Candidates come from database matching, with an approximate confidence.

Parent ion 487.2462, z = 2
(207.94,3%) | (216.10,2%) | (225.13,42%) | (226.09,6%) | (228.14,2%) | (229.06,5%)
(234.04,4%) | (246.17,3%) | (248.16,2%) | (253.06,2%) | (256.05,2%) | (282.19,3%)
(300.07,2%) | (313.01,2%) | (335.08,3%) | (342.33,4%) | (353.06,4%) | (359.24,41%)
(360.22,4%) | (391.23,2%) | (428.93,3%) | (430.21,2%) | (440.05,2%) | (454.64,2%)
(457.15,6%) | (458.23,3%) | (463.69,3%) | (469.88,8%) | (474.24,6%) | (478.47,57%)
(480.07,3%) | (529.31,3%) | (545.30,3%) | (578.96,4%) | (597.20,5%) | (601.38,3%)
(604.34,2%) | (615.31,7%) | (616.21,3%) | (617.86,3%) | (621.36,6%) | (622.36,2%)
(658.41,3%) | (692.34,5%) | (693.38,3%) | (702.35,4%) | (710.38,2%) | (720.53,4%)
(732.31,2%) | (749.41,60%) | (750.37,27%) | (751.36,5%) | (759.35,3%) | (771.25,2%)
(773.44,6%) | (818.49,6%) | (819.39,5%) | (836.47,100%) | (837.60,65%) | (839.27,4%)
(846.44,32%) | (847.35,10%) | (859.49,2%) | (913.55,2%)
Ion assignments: y8 (836.47) | y8 13C (837.60) | y7 (749.41) | precursor-H2O²⁺ (478.47) | b2 (225.13) | y3 (359.24) | y7 13C (750.37) | b6 (615.31) | y5 (621.36) | y8-H2O (818.49) | y4 (474.24) | y6 (692.34) | b6-H2O (597.20) | y3 13C (360.22) | y2 (246.17) | b3 (282.19) | y6 13C (693.38) | b4-H2O (335.08) | b6 13C (616.21) | b7-H2O (710.38) | y5-NH3 (604.34) | y5 13C (622.36) | y2-H2O (228.14)
First choice: HSGAFDLAR
How sure: 99%
Mods: none
Chemical formula: C42H64N14O13
Mass error: +0.1 ppm
Explained intensity: 72%
Bond coverage: 7 of 8
Stretches of unproven order: A8-R9

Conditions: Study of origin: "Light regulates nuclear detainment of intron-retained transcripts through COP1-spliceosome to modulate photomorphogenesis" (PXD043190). The material is from Arabidopsis thaliana. Proteins were subjected to digestion with trypsin. Mass spectrometer: Orbitrap Fusion. Fragmentation method: HCD. Fragments were measured at unit resolution, so match them within 0.5 m/z.